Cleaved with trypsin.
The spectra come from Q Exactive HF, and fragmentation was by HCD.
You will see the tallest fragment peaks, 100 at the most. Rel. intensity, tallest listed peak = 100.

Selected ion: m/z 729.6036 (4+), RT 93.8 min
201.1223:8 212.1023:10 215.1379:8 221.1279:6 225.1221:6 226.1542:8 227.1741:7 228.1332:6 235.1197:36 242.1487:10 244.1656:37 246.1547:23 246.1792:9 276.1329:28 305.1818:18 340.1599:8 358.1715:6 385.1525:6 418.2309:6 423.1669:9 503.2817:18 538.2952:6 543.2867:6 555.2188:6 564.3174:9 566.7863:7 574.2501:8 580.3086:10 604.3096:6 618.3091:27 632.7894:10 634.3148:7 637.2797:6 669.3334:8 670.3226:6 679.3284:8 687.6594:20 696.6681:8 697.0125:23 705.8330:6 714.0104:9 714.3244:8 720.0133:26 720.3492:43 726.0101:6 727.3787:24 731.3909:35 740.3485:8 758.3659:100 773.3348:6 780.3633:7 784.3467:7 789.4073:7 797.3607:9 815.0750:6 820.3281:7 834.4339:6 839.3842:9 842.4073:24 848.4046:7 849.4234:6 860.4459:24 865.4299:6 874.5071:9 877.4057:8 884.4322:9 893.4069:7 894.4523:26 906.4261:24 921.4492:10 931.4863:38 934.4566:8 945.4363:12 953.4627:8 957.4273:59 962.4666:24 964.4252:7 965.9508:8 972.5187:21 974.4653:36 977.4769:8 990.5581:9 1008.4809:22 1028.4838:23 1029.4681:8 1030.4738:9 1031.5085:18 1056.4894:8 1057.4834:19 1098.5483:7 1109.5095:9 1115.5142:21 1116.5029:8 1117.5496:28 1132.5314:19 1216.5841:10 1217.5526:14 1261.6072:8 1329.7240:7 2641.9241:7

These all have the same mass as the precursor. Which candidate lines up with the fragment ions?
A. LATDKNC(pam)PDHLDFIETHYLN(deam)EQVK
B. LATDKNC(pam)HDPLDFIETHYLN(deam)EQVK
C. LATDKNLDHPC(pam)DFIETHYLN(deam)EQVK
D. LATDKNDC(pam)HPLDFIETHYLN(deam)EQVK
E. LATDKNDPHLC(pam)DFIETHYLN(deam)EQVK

Choose E, LATDKNDPHLC(pam)DFIETHYLN(deam)EQVK. In terms of matched b and y ions, the counts are 11 for A, 10 for B, 10 for C, 11 for D and 13 for E.

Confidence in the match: 98%
Peak identities:
mz,ion
758.3659,b7
720.3492,y17 3+ isotope
974.4653,b9-H2O
731.3909,y6
618.3091,y5
894.4523,y7
720.0133,y17 3+
962.4666,y15 2+
687.6594,y16 3+
503.2817,y4
1031.5085,y8
246.1792,y2
877.4057,y21 3+
953.4627,y15-H2O 2+
1261.6072,y10
740.3485,b7-H2O
679.3284,y11-NH3 2+
784.3467,PHLC(pam)DF internal
566.7863,y9 2+
358.1715,DKN internal